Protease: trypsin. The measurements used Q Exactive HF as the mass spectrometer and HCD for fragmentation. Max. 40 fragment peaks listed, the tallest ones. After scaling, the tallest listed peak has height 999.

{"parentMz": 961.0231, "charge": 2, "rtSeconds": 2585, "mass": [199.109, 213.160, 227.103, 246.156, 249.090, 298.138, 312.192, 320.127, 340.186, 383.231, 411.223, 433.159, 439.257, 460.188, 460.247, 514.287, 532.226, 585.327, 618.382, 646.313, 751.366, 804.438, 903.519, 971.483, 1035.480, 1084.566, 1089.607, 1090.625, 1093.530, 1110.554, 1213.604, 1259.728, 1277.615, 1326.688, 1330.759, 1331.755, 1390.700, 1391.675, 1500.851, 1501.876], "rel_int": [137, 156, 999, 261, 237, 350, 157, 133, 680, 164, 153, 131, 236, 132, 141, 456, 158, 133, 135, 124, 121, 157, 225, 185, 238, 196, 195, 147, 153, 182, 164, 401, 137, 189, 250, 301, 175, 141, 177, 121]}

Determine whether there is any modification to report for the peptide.
Yes: oxidation on M2.

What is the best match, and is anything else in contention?
TM(ox)ATGIAGLSVVADSLSAIK
Reliability: confident

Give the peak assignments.
249.090 (b(2)), 320.127 (b(3)), 460.188 (b(5)-18), 618.382 (y(6)), 804.438 (y(8)), 903.519 (y(9)), 1089.607 (y(11)), 1259.728 (y(13)), 1326.688 (b(15)-64), 1330.759 (y(14)), 1331.755 (y(14) 13C), 1390.700 (b(15)), 1500.851 (y(16))